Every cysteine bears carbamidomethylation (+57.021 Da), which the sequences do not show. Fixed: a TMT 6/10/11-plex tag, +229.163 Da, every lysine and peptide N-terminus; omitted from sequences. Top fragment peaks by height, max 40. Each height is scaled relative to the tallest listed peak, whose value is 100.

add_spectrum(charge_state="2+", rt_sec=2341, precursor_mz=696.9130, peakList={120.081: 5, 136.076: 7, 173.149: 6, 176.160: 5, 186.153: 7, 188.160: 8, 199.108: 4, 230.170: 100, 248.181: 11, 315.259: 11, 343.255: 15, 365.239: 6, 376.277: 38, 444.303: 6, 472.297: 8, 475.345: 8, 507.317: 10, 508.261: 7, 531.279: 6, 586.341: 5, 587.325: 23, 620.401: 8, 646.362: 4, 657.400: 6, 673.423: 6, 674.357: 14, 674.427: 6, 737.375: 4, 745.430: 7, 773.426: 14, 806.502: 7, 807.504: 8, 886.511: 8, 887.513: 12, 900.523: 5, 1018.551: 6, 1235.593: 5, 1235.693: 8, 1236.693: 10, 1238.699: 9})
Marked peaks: cleaved tag (230.17), a1 (315.26), b1 (343.26), y1 (376.28), a2 (444.30), b2 (472.30), y2 (507.32), b3 (587.33), y3 (620.40), a4 (646.36), b4 (674.36), a5 (745.43), b5 (773.43), y5 (806.50), b6 (886.51)
What it could be:
  LEDSVLMK (confidence 0.99)
Modified residues: only the fixed ones | Monoisotopic mass: 1391.8100 Da | Error: +1.1 ppm | Explained intensity: 62% | Backbone bonds with an ion: 7 of 7 | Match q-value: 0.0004 | Taxon: Rattus norvegicus | Residues whose order the peaks leave open: none

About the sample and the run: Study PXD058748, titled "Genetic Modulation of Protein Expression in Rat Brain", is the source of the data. The sample under study is from Rattus norvegicus. Conditions of this sample: material: whole brain. Proteolysis was carried out with trypsin. Fragmentation was carried out by HCD, with Orbitrap Fusion as the instrument.